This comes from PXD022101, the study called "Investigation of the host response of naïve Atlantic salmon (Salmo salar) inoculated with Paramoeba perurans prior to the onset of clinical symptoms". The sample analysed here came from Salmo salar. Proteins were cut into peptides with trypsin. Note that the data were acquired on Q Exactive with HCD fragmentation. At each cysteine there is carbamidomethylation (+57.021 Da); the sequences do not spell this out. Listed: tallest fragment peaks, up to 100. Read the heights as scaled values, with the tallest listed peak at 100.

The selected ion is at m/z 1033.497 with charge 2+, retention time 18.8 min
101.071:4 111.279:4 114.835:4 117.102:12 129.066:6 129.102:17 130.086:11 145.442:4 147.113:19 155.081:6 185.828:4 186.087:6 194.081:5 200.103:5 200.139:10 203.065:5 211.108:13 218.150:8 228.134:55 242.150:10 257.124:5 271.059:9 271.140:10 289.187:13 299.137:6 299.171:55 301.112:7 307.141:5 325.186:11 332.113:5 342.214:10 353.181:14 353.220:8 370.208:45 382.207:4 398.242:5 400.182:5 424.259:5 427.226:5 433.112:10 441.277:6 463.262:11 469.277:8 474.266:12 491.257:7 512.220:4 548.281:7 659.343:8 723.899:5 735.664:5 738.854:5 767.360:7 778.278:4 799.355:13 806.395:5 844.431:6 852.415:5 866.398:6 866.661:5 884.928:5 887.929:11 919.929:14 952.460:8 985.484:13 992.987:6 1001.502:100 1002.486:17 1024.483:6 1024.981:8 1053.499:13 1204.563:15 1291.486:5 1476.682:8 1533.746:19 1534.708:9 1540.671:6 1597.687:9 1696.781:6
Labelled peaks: y1 147.113 | y2 218.150 | y3 289.187 | y5 474.266 | y7 659.343 | y9 844.431 | y17 1696.781 | y19^2 919.929 | b2 228.134 | b3 299.171 | b4 370.208 | b5 469.277 | y1-H2O 129.102 | y1-NH3 130.086 | b2-NH3 211.108 | b4-NH3 353.181 | b12-H2O 1204.563 | a2 200.139 | a4 342.214 | precursor-CH4SO^2 1001.502 | precursor-NH3^2 1024.981 | internal AAV 242.150 | internal GQA 257.124 | internal QAA 271.140 | internal AVGP 325.186 | imm. Q 101.071
Best candidate: VQAAVGPM(+15.99)TESLGQGQGQAAK with a sodium ion in place of a proton (+21.982 Da) (unlocalised)
How sure: 0.85
Protein match: Apolipoprotein A-II (LOC106605687, A0A1S3RYP1)
Residues: 93-113